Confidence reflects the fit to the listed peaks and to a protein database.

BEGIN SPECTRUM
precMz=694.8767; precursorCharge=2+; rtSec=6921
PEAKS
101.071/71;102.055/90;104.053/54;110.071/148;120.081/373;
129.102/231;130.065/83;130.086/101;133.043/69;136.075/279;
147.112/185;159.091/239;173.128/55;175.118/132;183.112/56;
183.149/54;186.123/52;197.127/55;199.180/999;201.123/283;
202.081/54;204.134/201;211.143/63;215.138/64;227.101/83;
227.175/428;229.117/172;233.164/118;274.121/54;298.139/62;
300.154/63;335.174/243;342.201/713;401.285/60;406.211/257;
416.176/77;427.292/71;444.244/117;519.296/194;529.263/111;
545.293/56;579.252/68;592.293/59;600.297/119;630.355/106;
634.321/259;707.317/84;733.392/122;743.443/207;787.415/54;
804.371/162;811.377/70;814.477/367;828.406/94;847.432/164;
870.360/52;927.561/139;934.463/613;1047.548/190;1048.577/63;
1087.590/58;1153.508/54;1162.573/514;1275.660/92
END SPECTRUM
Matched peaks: y1 147.112, y2 204.134, y3 335.174, y4 406.211, y5 519.296, y6 634.321, y7 733.392, y8 847.432, y9 934.463, y10 1047.548, y11 1162.573, y12 1275.660, b2 227.175, b3 342.201, y1-H2O 129.102, y1-NH3 130.086, y2-H2O 186.123, a2 199.180, internal-IS-CO 173.128, internal-IS-H2O 183.112, internal-IS 201.123, internal-SN 202.081, internal-LD 229.117, internal-DLA 300.154, internal-SNVD 416.176, imm(M) 104.053
Best match: ILDISNVDLAMGK
Confidence: 99%
Other possibilities: n/a
Formula: C60H105N15O20S | Share of listed intensity explained: 60% | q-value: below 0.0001 | Source protein: Mitochondrial import inner membrane translocase subunit TIM44 (Timm44, O35857) | Location: 369-381 | Organism: Mus musculus | Measured neutral mass: 1387.739 Da | Order not shown by the fragments: none
Probably co-isolated: ESSC[+57.0215]LALNDLLR, charge 2, m/z 695.85; its peaks: y1 175.118, y3 401.285, y5 630.355, y6 743.443, y7 814.477, y8 927.561, y9 1087.590

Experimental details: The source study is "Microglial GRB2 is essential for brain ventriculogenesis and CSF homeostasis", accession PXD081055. In terms of species, the sample is from Mus musculus. Sample details: material: whole brain; genotype: microglia-specific Grb2 knockout (Cx3cr1-Cre Grb2 fl/fl); health: hydrocephalus. Protein cleavage by trypsin. The peptide ions were fragmented by HCD; the mass spectrometer was Q Exactive Plus.